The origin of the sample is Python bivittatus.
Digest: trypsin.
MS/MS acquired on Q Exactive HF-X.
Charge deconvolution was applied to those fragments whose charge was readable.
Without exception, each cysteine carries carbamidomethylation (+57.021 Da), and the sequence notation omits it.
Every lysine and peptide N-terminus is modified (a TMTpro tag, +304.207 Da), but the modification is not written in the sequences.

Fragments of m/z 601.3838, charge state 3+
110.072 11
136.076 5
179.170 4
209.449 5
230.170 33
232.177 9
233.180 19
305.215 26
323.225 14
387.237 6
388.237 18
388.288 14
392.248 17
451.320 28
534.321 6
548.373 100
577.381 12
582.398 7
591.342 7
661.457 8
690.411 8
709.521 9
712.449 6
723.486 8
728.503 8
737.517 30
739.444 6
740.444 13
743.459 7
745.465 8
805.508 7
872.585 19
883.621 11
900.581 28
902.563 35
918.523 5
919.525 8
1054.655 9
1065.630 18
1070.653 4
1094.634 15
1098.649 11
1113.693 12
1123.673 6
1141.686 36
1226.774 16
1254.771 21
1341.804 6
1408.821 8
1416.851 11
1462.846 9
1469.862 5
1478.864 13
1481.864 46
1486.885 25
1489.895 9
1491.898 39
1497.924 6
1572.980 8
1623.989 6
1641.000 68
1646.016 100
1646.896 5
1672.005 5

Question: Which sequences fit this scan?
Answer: KYPGSLPK
Certainty: 99%

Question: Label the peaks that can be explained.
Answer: 451.320 (y1), 548.373 (y2), 661.457 (y3), 805.508 (y5), 902.563 (y6), 1065.630 (y7), 737.517 (b1), 900.581 (b2), 1054.655 (b4), 1141.686 (b5), 1254.771 (b6), 1123.673 (b5-H2O), 709.521 (a1), 872.585 (a2), 1113.693 (a5), 1226.774 (a6), 136.076 (Imm-Y), 305.215 (intact tag)